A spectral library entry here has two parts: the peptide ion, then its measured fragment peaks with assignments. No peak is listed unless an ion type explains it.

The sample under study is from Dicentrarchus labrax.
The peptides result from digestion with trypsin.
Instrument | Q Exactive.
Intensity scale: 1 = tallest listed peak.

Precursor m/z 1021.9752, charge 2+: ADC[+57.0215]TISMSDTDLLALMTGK
147.113 ... 0.098 = y1+
159.076 ... 0.100 = a2+
187.071 ... 0.323 = b2+
201.123 ... 0.079 = internal-IS
204.134 ... 0.243 = y2+
244.075 ... 0.199 = internal-C[+57.0215]T-H2O
262.085 ... 0.149 = internal-C[+57.0215]T
276.065 ... 0.094 = internal-DC[+57.0215]
305.182 ... 0.517 = y3+
347.102 ... 0.321 = b3+
430.139 ... 0.423 = b4-H2O+
436.222 ... 0.602 = y4+
448.149 ... 0.254 = b4+
533.238 ... 0.122 = a5+
543.223 ... 0.190 = b5-H2O+
549.306 ... 0.526 = y5+
561.233 ... 0.110 = b5+
620.343 ... 0.621 = y6+
733.426 ... 0.257 = y7+
846.510 ... 0.171 = y8+
961.546 ... 0.097 = y9+
1062.589 ... 0.179 = y10+
1177.613 ... 0.220 = y11+
1264.645 ... 0.689 = y12+
1395.686 ... 0.354 = y13+
1464.710 ... 0.105 = y14-H2O+
1482.717 ... 1.000 = y14+
1595.802 ... 0.149 = y15+
1596.803 ... 0.163 = y15+ iso1
Est. probability: 99%